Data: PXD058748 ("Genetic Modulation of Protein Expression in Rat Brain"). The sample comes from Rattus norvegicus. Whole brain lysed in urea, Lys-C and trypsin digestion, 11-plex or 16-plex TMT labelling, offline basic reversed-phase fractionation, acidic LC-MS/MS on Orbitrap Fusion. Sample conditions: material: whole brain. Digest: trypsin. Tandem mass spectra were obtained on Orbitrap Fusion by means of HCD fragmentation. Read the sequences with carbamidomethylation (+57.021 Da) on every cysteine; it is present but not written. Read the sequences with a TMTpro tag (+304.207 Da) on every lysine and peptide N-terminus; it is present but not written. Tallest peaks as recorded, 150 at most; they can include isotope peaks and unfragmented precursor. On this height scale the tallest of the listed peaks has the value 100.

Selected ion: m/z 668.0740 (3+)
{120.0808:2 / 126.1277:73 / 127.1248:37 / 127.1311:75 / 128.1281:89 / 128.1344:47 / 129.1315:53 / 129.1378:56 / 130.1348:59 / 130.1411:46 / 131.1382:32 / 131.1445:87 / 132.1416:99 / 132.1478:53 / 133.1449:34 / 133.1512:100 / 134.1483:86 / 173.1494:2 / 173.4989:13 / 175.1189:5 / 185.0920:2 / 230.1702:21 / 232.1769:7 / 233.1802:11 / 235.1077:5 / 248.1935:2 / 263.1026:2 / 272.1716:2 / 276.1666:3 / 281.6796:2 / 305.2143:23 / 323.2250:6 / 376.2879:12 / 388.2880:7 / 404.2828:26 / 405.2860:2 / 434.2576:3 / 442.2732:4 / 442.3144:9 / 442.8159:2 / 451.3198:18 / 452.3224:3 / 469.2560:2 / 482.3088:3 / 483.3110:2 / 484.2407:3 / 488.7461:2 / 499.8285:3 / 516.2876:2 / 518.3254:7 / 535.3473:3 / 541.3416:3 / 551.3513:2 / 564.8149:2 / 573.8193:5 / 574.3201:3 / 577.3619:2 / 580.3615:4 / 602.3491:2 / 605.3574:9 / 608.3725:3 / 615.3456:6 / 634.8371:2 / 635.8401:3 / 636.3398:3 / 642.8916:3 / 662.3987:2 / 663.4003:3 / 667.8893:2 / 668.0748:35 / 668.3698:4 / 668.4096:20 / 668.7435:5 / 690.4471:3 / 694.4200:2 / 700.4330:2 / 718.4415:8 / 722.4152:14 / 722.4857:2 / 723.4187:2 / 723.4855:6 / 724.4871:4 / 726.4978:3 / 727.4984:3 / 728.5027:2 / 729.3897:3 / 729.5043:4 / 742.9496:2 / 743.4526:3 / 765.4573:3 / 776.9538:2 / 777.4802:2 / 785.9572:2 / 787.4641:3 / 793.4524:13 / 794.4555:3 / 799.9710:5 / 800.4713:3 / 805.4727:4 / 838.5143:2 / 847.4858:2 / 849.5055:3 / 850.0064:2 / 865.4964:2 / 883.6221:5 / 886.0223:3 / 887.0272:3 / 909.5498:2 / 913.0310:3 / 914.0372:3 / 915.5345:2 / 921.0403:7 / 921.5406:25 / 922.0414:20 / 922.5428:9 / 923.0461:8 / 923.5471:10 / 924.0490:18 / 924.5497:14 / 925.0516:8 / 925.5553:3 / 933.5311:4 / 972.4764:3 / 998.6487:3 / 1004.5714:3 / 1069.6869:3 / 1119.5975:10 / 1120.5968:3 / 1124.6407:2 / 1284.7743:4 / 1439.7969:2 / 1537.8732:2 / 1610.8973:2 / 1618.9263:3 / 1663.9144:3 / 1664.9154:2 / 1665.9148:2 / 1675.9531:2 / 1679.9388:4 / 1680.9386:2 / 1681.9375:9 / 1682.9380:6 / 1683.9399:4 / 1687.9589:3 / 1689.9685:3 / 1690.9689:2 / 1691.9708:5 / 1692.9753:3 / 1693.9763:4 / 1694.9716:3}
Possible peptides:
#1 VNSLSQADKK - firm, 99%
Chemical formula: C69[13C]21H155N17[15N]6O26 | Theoretical neutral mass: 2001.2040 Da | Intensity explained: 74% | Backbone bonds with an ion: 9 of 9 | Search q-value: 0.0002 | Observed mass: 2001.200 Da
Ions assigned: 133.1512 reporter, 132.1416 reporter, 128.1281 reporter, 131.1445 reporter, 134.1483 reporter, 127.1311 reporter, 126.1277 reporter, 130.1348 reporter, 129.1378 reporter, 129.1315 reporter, 132.1478 reporter, 128.1344 reporter, 130.1411 reporter, 127.1248 reporter, 668.0748 precursor³⁺, 133.1449 reporter, 131.1382 reporter, 404.2828 b1, 305.2143 whole tag, 668.4096 precursor³⁺+i, 451.3198 y1, 376.2879 a1, 1119.5975 b8, 605.3574 b3, 442.3144 y2²⁺, 718.4415 b4, 518.3254 b2, 668.7435 precursor³⁺+2i, 883.6221 y2, 799.9710 y9²⁺, 1284.7743 y6, 805.4727 b5, 933.5311 b6, 1069.6869 y4, 787.4641 b5-H2O, 1120.5968 b8+i, 800.4713 y9²⁺+i, 1004.5714 b7, 452.3224 y1+i, 499.8285 y3²⁺, 998.6487 y3, 642.8916 y6²⁺, 535.3473 y4²⁺, 690.4471 a4, 743.4526 y8²⁺+i, 577.3619 a3, 742.9496 y8²⁺, 405.2860 b1+i, 662.3987 precursor-NH3³⁺, 777.4802 a5, 442.8159 y2²⁺+i, 700.4330 b4-H2O